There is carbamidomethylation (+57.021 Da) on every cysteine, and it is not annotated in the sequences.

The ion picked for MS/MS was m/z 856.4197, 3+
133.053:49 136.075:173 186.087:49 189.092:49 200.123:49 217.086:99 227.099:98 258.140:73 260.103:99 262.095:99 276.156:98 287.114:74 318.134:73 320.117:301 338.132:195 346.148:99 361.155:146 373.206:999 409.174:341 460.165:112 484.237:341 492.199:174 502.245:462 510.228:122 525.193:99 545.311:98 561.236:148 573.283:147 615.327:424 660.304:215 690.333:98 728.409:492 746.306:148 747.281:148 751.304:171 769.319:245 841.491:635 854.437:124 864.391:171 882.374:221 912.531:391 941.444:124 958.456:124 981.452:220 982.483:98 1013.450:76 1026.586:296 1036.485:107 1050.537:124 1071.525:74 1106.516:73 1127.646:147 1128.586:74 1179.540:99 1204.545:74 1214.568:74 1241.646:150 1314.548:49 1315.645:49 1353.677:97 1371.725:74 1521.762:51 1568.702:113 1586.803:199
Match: SSYATCVLVSEENTNAIIIEPEK (0.99)
Mods: only the fixed ones
Chemical formula: C110H179N27O41S
Calculated mass: 2566.2472 Da
Precursor error: -3.9 ppm
Share of listed intensity explained: 72%
Order not fixed by the main ion series: S1-Y3, C6-V7, S10-E12, E22-K23
Labelled peaks:
133.053 49 ?
136.075 173 imm Y
186.087 49 NA internal
189.092 49 ?
200.123 49 ?
217.086 99 ?
227.099 98 EP internal
258.140 73 y2-H2O+
260.103 99 CV internal
262.095 99 ?
276.156 98 y2+
287.114 74 ?
318.134 73 ?
320.117 301 b3-H2O+
338.132 195 b3+
346.148 99 ?
361.155 146 TCV internal
373.206 999 y3+
409.174 341 b4+
460.165 112 SEEN internal
484.237 341 y4-H2O+
492.199 174 b5-H2O+
502.245 462 y4+
510.228 122 b5+
525.193 99 ?
545.311 98 ?
561.236 148 ?
573.283 147 ?
615.327 424 y5+
660.304 215 ?
690.333 98 ?
728.409 492 y6+
746.306 148 ?
747.281 148 ?
751.304 171 b7-H2O+
769.319 245 b7+
841.491 635 y7+
854.437 124 ?
864.391 171 b8-H2O+
882.374 221 b8+
912.531 391 y8+
941.444 124 ?
958.456 124 ?
981.452 220 b9+
982.483 98 ?
1013.450 76 ?
1026.586 296 y9+
1036.485 107 ?
1050.537 124 ?
1071.525 74 y19-NH3++
1106.516 73 y20-H2O++
1127.646 147 y10+
1128.586 74 ?
1179.540 99 b11-H2O+
1204.545 74 ?
1214.568 74 ?
1241.646 150 y11+
1314.548 49 ?
1315.645 49 ?
1353.677 97 y12-NH3+
1371.725 74 ?
1521.762 51 ?
1568.702 113 ?
1586.803 199 y14+

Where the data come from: Digestion enzyme: trypsin.